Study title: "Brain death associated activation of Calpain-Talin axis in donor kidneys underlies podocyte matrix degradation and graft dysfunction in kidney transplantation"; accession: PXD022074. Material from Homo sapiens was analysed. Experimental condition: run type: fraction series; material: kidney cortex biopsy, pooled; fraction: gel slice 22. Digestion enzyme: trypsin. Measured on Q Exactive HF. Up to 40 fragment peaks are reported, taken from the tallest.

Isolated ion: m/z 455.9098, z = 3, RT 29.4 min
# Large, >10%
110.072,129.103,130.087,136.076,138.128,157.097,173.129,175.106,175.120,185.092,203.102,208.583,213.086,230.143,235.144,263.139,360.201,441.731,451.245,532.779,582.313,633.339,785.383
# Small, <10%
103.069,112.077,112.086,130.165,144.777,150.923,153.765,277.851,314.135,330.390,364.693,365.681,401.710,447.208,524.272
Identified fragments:
m/z 175.120: y1
m/z 230.143: y3++
m/z 401.710: y6++
m/z 451.245: y7++
m/z 532.779: y8++
m/z 582.313: y9++
m/z 203.102: b2
m/z 785.383: y6-NH3
m/z 524.272: y8-NH3++
m/z 185.092: b2-H2O
m/z 175.106: a2
m/z 235.144: int(VY-CO)
m/z 263.139: int(VY)
m/z 112.086: immonium R-NH3
m/z 136.076: immonium Y
Putative peptide: TTVYVVEDQRR (prob. 99%)
Mods: none
Chemical formula: C58H96N18O20
Explained intensity: 61%
Cleavages seen: 6 of 10
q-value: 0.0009
Species: Homo sapiens